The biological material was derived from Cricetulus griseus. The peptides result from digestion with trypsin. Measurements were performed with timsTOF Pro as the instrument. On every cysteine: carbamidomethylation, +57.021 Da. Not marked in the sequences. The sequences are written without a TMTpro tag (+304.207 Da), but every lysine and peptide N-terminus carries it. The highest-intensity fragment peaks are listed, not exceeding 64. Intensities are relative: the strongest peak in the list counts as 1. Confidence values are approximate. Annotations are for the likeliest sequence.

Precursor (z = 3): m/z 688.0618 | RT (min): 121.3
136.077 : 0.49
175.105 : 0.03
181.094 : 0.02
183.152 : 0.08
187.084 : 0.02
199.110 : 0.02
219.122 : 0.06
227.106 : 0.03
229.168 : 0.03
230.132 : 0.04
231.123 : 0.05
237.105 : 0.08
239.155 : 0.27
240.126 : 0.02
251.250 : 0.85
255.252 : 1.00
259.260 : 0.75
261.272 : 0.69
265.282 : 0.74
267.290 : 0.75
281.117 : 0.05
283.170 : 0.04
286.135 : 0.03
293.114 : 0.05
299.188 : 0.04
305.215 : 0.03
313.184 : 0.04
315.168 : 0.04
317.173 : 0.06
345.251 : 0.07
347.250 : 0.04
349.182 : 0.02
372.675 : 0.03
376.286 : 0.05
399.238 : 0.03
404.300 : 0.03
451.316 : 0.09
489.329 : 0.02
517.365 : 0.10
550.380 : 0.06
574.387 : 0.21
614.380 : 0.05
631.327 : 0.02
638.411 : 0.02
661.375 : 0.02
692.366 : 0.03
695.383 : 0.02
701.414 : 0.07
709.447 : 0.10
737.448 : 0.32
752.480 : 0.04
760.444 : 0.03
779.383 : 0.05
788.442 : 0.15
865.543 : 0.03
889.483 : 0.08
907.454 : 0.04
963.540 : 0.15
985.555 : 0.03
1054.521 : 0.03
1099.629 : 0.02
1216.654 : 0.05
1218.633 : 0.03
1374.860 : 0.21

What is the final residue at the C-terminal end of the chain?
Lysine (K).

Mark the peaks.
136.08 (Y immonium) | 305.22 (intact tag) | 376.29 (a1) | 451.32 (y1) | 517.37 (b2) | 574.39 (b3) | 614.38 (y2) | 701.41 (y3) | 737.45 (b4) | 788.44 (y4) | 889.48 (y5) | 963.54 (b6) | 985.56 (y6-NH3) | 1099.63 (y7)

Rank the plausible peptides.
1) VIGYPEPLTSSYK - 0.99

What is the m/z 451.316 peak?
m/z 451.316 is labelled y1, which refers to the last residue (K), charge 1+.

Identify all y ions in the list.
y1, y2, y3, y4, y5 and y7.